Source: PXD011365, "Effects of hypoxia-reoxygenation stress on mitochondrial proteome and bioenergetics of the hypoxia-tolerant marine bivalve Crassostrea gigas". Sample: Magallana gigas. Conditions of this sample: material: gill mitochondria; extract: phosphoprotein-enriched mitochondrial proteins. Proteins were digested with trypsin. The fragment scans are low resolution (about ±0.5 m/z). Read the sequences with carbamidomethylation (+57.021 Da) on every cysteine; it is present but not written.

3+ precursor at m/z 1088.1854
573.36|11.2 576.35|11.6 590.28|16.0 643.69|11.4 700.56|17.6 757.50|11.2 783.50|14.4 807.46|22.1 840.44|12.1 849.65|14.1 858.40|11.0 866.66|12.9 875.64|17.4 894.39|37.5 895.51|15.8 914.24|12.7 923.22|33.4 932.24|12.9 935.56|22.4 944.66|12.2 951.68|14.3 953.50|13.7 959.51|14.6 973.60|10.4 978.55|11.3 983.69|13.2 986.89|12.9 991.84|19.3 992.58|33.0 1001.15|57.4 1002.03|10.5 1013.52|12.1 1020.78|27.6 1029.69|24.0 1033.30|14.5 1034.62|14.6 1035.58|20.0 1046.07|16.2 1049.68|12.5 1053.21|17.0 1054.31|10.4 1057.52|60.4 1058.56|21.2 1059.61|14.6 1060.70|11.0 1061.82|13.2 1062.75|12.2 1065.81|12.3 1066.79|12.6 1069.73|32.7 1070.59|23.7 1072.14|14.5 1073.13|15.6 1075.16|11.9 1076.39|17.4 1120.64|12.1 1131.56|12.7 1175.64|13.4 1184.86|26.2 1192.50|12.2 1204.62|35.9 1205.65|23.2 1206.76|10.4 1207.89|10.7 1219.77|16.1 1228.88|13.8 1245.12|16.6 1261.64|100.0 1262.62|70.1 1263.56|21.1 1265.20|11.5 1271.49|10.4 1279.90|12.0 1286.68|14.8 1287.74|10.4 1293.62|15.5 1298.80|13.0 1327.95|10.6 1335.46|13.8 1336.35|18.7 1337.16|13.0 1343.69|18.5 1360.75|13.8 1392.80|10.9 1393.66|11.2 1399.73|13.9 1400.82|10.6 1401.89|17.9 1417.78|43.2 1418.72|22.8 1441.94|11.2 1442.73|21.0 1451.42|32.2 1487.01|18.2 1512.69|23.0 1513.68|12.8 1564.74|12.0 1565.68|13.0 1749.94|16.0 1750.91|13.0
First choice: LGEAHSQTEMSDLIGQFGVGFYSSFLVADR selected as M+1 (very likely, 85%)
Molecular formula: C145H217N37O47S; Calculated monoisotopic mass: 3260.5448 Da; Order taken from the database: L1-T8, M10-S11, D12-L13, G15-Q16, S24-F25, D29-R30
Peaks accounted for:
573.36  y5+
807.46  y7+
894.39  y8+
1057.52  y9+
1204.62  y10+
1261.64  y11+
1360.75  y12+
1417.78  y13+
1564.74  y14+
1749.94  y16+
875.64  y16++
932.24  y17++
1046.07  y19++
1219.77  y22++
953.50  b9+
1512.69  b14+
849.65  b16++
923.22  b17++
951.68  b18++
1001.15  b19++
1029.69  b20++
1184.86  b22++
1401.89  b26++
1451.42  b27++
1487.01  b28++
1343.69  y12-NH3+
1399.73  y13-H2O+ or b13+
895.51  y8+ M+1
1058.56  y9+ M+1
1205.65  y10+ M+1
1262.62  y11+ M+1
1418.72  y13+ M+1
1513.68  b14+ M+1
1750.91  y16+ M+1